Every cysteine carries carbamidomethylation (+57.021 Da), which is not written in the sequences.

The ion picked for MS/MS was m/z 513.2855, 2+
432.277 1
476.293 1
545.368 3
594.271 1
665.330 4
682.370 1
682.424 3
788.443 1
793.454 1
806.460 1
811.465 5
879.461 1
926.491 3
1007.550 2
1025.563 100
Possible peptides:
1) VDEHLAK(+86.04)K | probable, 90%
Calculated monoisotopic mass: 1024.5553 Da | Matched intensity: 94% | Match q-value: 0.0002 | Protein's organism: Mus musculus
Fragment assignments:
1025.56 precursor
811.47 y6
665.33 b6
926.49 y7
545.37 y4
682.42 y5
432.28 y3
879.46 b7
793.45 y6-H2O

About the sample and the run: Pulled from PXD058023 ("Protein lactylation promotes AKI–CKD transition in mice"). The biological material was derived from Mus musculus. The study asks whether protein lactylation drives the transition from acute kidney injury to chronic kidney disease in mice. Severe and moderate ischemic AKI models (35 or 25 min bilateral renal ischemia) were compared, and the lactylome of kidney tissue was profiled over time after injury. The sample: material: kidney. Enzymatic digestion was performed using trypsin. MS instrument: timsTOF Pro. Where isotope peaks gave a fragment's charge, it was converted to its singly charged m/z.